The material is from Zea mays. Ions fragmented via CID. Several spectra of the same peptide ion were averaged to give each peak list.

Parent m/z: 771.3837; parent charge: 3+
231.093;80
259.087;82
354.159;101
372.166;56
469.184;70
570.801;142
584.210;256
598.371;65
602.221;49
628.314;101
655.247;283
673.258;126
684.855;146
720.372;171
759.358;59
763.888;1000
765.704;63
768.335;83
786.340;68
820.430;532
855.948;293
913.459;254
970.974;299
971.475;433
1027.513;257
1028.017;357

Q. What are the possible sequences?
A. EELDDAISALDGQELDGRPLR (confident, 99%)

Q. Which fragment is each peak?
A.
  231.093 a_2
  259.087 b_2
  354.159 b_3-18
  469.184 b_4-18
  570.801 y_10^2
  584.210 b_5-18
  598.371 y_5
  602.221 b_5
  628.314 y_11^2
  655.247 b_6-18
  673.258 b_6
  684.855 y_12^2
  720.372 y_13^2
  763.888 y_14^2
  765.704 prec-17^3
  768.335 b_7-18
  786.340 b_7
  820.430 y_15^2
  855.948 y_16^2
  913.459 y_17^2
  970.974 y_18^2
  971.475 y_18^2+i
  1027.513 y_19^2
  1028.017 y_19^2+i